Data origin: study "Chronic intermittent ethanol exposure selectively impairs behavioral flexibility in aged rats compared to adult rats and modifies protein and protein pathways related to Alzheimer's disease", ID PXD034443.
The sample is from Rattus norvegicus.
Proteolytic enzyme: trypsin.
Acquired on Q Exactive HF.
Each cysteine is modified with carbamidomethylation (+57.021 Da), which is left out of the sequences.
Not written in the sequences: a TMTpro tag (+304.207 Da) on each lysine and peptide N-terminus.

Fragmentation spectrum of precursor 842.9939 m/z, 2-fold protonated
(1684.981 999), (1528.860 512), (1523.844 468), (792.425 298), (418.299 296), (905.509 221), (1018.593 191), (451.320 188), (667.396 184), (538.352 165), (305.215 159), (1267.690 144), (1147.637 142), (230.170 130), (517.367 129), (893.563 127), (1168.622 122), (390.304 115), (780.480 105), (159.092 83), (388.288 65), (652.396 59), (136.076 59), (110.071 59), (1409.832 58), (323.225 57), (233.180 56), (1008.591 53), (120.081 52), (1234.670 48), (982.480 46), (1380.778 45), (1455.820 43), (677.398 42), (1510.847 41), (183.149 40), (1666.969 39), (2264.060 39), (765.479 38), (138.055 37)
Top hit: IVCDLIESK
Reliability: near certain
Other contenders: none
Modified residues: only the fixed ones; Precursor mass error: +0.4 ppm; Source protein: Unconventional myosin-Ie (Myo1e, Q63356); Location: 445-453; Neutral mass: 1683.973 Da; Order taken from the database: none
Peak assignments:
ion	m/z
cleaved tag	305.22
a1+	390.30
b1+	418.30
y1+	451.32
b2+	517.37
y2+	538.35
y3+	667.40
b3+	677.40
y4+	780.48
b4+	792.43
y5+	893.56
b5+	905.51
y6+	1008.59
b6+	1018.59
b7+	1147.64
y7+	1168.62
b8+	1234.67
y8+	1267.69
precursor+	1684.98